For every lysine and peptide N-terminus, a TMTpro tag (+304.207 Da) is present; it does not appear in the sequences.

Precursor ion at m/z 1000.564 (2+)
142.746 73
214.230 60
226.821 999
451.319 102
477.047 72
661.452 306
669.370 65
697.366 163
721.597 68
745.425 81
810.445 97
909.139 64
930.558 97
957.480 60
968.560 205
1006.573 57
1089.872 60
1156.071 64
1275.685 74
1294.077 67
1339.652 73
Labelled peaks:
451.319	y1
661.452	y3
930.558	y6
697.366	b3
810.445	b4
957.480	b5
1339.652	b9
1006.573	b6-CH4SO
669.370	a3
968.560	precursor-CH4SO++
Peptide matches: {"NMFLM[+15.9949]LGPDPLK": "99%"}
Molecular formula: C79[13C]14H152N16[15N]4O23S2
Monoisotopic mass: 1999.1132 Da
Bond coverage: 6 of 11
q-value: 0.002
From protein: Translation initiation factor IF-3 (infC, Q6MMK9)
Taxon: Bdellovibrio bacteriovorus
Stretches of unproven order: N1-F3, G7-D9, P10-L11

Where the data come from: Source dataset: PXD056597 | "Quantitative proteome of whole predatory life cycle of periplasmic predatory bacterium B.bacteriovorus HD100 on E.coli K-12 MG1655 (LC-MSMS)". The specimen is from Bdellovibrio bacteriovorus HD100. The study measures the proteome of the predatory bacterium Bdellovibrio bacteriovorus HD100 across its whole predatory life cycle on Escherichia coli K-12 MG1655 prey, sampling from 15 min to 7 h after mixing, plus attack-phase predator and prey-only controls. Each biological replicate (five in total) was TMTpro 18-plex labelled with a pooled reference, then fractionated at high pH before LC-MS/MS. Recorded for this sample: strain: HD100 and K-12 MG1655; material: cell pellet; genotype: wild type; medium: Ca/HEPES buffer. The sample was digested using trypsin. Instrument | Orbitrap Fusion Lumos.